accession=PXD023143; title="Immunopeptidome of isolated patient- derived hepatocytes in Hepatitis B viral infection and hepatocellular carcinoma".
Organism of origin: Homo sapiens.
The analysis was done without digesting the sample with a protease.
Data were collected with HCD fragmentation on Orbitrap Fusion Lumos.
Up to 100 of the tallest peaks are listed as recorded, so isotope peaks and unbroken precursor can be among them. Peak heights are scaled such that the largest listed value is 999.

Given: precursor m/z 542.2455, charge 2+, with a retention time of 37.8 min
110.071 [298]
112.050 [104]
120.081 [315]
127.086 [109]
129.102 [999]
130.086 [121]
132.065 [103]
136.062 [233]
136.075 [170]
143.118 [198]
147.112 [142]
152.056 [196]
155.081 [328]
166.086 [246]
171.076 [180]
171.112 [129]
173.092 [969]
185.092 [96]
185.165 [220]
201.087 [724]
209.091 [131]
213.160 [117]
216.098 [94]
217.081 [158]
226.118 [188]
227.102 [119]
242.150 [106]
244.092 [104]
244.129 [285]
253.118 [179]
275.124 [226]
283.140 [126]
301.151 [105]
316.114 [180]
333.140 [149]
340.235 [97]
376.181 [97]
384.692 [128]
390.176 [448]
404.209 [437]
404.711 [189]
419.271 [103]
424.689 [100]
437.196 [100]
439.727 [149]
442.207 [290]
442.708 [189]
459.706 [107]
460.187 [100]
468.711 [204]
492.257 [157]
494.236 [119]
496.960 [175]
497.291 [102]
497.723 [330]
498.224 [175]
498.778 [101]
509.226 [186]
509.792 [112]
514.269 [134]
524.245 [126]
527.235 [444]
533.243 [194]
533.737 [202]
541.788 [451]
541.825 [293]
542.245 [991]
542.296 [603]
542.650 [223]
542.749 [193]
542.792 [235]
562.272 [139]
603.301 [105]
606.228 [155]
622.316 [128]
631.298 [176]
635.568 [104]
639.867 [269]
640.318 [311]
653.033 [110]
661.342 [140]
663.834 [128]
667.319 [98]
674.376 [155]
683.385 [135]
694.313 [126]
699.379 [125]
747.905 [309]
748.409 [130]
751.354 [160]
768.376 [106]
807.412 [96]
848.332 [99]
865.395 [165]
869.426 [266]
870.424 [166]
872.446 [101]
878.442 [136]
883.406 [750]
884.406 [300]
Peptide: AEDQLHHSF (0.99)
Mods: none; Elemental formula: C47H66N14O16; Share of listed intensity explained: 41%; Cleavages seen: 7 of 8; Neutral mass: 1082.476 Da
What each peak is:
| m/z | ion |
|---|---|
| 166.09 | y1 |
| 253.12 | y2 |
| 390.18 | y3 |
| 527.24 | y4 |
| 640.32 | y5 |
| 768.38 | y6 |
| 384.69 | y6(2+) |
| 883.41 | y7 |
| 442.21 | y7(2+) |
| 201.09 | b2 |
| 316.11 | b3 |
| 694.31 | b6 |
| 459.71 | b8(2+) |
| 509.23 | y4-H2O |
| 751.35 | y6-NH3 |
| 376.18 | y6-NH3(2+) |
| 865.40 | y7-H2O |
| 497.72 | y8-H2O(2+) |
| 173.09 | a2 |
| 533.24 | p-H2O(2+) |
| 533.74 | p-NH3(2+) |
| 542.25 | p(2+) |
| 494.24 | internal DQLH |
| 110.07 | Imm-H |
| 120.08 | Imm-F |
| 442.71 | y7(2+) iso1 |
| 498.22 | y8-H2O(2+) iso1 |
| 542.75 | p(2+) iso1 |
| 884.41 | y7 iso1 |